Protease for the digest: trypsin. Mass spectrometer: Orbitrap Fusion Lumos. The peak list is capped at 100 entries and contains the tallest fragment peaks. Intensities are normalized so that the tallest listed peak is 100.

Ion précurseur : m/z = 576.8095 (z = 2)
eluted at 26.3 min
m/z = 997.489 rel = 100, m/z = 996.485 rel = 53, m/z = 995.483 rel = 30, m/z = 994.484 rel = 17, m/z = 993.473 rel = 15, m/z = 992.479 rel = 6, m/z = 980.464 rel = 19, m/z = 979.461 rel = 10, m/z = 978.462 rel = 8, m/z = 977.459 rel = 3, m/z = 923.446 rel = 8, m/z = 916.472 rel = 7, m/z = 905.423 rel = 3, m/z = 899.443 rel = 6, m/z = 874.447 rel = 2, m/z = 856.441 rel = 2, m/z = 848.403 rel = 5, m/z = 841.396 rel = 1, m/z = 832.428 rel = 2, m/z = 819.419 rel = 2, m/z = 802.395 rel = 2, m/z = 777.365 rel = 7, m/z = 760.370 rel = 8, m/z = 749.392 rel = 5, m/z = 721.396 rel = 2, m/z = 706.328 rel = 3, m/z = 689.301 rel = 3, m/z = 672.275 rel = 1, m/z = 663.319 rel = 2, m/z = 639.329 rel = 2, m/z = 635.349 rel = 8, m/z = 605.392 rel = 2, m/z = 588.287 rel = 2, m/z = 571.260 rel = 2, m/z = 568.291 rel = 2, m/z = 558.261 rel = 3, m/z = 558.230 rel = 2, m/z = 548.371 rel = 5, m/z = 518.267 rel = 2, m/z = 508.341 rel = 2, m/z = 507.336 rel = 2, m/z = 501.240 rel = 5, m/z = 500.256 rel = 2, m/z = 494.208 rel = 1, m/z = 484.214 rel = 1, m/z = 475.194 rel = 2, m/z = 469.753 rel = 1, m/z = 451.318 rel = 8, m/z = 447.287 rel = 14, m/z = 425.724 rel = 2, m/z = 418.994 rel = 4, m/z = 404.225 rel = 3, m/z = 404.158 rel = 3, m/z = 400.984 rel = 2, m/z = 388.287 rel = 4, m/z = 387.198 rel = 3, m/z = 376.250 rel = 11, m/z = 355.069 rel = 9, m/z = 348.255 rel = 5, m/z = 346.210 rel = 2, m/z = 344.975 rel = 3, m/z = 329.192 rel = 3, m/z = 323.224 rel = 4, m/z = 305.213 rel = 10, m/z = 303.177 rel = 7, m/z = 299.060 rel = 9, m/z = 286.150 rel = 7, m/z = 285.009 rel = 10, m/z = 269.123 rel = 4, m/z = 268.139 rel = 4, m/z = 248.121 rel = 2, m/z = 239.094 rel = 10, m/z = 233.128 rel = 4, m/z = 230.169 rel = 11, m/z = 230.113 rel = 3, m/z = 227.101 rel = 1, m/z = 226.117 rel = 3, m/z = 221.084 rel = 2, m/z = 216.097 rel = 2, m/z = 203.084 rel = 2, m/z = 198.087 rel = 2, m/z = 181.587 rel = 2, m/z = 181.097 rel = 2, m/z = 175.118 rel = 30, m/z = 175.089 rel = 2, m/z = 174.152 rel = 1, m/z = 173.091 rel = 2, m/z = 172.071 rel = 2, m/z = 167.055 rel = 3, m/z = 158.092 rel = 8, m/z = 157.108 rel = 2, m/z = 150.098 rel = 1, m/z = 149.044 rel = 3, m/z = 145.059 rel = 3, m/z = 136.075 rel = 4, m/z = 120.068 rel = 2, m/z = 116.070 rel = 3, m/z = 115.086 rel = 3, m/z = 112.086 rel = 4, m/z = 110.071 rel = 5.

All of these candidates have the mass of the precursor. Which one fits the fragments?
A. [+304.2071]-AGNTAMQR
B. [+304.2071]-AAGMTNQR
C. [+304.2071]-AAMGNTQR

C ([+304.2071]-AAMGNTQR).

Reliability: high, 99%
Assigned peaks:
  112.09 imm R-NH3
  157.11 y1-H2O
  158.09 y1-NH3
  175.12 y1
  286.15 y2-NH3
  303.18 y2
  305.21 cleaved tag
  348.26 a1
  376.25 b1
  387.20 y3-NH3
  404.16 internal MGNT
  404.23 y3
  447.29 b2
  500.26 y4-H2O
  501.24 y4-NH3
  518.27 y4
  558.26 y5-NH3
  568.29 p-NH3 2+
  635.35 b4
  689.30 y6-NH3
  706.33 y6
  721.40 a5
  749.39 b5
  777.37 y7
  832.43 b6-H2O